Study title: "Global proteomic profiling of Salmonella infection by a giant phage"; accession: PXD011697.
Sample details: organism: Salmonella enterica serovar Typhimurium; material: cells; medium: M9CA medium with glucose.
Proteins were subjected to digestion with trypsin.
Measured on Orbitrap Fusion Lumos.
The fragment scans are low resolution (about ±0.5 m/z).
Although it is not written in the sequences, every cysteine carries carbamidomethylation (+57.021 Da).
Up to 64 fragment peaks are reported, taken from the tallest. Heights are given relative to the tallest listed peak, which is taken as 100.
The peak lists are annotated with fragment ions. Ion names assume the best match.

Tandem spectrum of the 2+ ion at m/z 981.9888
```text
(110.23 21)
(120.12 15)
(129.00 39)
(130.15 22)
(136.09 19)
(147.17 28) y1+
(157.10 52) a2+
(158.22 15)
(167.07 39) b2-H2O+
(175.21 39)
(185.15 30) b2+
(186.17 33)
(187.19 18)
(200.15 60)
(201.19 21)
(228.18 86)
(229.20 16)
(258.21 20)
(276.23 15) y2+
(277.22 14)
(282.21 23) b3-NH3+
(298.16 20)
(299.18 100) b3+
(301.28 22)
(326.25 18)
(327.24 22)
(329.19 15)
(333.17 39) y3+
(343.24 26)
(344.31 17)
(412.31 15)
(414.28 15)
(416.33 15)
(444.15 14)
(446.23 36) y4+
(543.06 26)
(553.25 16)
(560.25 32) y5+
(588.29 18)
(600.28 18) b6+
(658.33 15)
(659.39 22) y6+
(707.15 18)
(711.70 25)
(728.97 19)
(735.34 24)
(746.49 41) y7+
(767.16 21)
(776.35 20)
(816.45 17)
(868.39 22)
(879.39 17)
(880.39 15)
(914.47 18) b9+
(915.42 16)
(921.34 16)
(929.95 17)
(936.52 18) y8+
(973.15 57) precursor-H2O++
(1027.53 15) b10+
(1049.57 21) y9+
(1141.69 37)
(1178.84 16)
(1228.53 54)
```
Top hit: ALNADDGKEIW[Trp->Kynurenin]SVNLGEK
Confidence in the match: 0.90
Mods: oxidation to kynurenine on W11; Formula: C84H135N23O31; Explained intensity: 36%; Cleavages seen: 12 of 17; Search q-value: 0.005; Stretches of unproven order: A1-L2, A4-D6, G7-E9